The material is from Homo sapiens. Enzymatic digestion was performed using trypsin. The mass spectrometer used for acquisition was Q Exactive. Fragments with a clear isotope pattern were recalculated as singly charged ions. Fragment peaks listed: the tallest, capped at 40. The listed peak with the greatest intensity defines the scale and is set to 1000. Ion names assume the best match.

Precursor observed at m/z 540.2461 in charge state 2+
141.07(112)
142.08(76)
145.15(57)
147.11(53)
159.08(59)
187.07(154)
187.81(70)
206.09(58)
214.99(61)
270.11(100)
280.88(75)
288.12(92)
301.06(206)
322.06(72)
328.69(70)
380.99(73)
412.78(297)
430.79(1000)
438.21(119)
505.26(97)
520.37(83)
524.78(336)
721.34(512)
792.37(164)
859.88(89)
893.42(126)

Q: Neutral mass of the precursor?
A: With 1.00728 as the proton mass, (m/z − 1.00728) × 2 = 1078.478 Da.

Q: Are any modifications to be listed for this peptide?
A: The answer is no.

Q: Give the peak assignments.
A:
147.11  y1
505.26  y5
721.34  y7
792.37  y8
893.42  y9
187.07  b2
288.12  b3
438.21  y9-H2O++
270.11  b3-H2O
159.08  a2

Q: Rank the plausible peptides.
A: GETASEGTEAK
Estimated confidence: 99%
Lower-ranked matches: -

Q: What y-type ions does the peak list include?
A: y1, y5, y7, y8 and y9.

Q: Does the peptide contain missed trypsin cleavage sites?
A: No missed cleavages.

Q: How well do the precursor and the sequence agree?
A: Against the calculated m/z of 540.2462, the error is -0.2 ppm.